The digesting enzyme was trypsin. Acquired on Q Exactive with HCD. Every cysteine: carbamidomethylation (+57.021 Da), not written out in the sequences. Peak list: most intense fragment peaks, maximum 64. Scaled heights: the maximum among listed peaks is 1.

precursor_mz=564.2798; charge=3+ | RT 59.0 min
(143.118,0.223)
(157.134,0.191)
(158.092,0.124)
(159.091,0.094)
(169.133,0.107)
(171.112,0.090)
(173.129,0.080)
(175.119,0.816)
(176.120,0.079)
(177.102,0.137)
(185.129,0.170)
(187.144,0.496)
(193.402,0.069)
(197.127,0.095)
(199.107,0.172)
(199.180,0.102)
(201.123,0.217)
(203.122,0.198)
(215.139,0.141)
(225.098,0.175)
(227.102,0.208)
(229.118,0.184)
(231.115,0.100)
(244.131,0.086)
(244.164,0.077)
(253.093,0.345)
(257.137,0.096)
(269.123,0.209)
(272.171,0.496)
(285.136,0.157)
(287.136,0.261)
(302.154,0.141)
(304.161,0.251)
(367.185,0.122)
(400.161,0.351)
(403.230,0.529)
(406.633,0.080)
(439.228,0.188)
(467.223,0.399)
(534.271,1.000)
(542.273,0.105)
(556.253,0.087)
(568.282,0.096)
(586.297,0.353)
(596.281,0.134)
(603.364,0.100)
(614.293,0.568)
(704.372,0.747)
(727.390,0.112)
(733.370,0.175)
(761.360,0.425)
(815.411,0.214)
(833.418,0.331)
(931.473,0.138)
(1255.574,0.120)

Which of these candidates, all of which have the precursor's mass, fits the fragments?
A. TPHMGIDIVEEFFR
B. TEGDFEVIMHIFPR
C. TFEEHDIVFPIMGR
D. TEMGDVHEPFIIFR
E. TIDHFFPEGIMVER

E
Matched ions (b and y): 2 for A, 2 for B, 1 for C, 1 for D and 10 for E.

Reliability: near certain, 99%
Ions assigned: 175.119 = y1 +R | 304.161 = y2 +E | 403.230 = y3 +V | 534.271 = y4 +M | 704.372 = y6 +GI | 833.418 = y7 +E | 215.139 = b2 +TI | 467.223 = b4 +DH | 614.293 = b5 +F | 761.360 = b6 +F | 158.092 = y1-17 | 287.136 = y2-17 | 815.411 = y7-18 | 197.127 = b2-18 | 596.281 = b5-18 | 187.144 = a2 | 439.228 = a4 | 586.297 = a5 | 733.370 = a6 | 143.118 = internal GI-28 | 171.112 = internal GI | 199.107 = internal PE-28 | 201.123 = internal ID-28 | 203.122 = internal MV-28 | 225.098 = internal DH-28 | 227.102 = internal PE | 229.118 = internal ID | 231.115 = internal MV | 253.093 = internal DH | 257.137 = internal HF-28 | 285.136 = internal HF | 302.154 = internal GIM | 400.161 = internal DHF